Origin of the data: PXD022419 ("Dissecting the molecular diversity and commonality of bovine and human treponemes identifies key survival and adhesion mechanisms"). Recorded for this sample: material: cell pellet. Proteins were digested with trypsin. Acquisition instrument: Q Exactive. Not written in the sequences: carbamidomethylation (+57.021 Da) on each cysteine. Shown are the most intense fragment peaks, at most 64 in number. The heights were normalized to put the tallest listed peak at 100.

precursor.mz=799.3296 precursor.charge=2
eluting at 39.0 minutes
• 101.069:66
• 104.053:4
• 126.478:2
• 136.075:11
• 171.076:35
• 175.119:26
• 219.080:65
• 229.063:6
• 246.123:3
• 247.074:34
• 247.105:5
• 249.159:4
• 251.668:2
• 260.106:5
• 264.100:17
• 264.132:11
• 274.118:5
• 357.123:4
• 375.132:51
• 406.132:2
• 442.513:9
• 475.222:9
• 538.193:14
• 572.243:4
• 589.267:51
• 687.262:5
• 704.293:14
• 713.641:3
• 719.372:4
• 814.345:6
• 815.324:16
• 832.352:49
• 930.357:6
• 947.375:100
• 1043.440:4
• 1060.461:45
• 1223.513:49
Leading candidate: DMQYIDQDNGNER
Confidence: very strong
Modified residues: none; Calculated mass: 1596.6474 Da; Error: -1.8 ppm; Intensity explained: 86%; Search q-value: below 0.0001; Protein match: Glycine--tRNA ligase (glyQS, A0AA87NR43)
Annotation: y1 = 175.119, y4 = 475.222, y5 = 589.267, y6 = 704.293, y7 = 832.352, y8 = 947.375, y9 = 1060.461, y10 = 1223.513, b2 = 247.074, b3 = 375.132, b4 = 538.193, y5-NH3 = 572.243, y6-NH3 = 687.262, y7-H2O = 814.345, y7-NH3 = 815.324, y8-NH3 = 930.357, y9-NH3 = 1043.440, b2-H2O = 229.063, b3-H2O = 357.123, a2 = 219.080, internal MQ = 260.106, Q immonium = 101.069, M immonium = 104.053, Y immonium = 136.075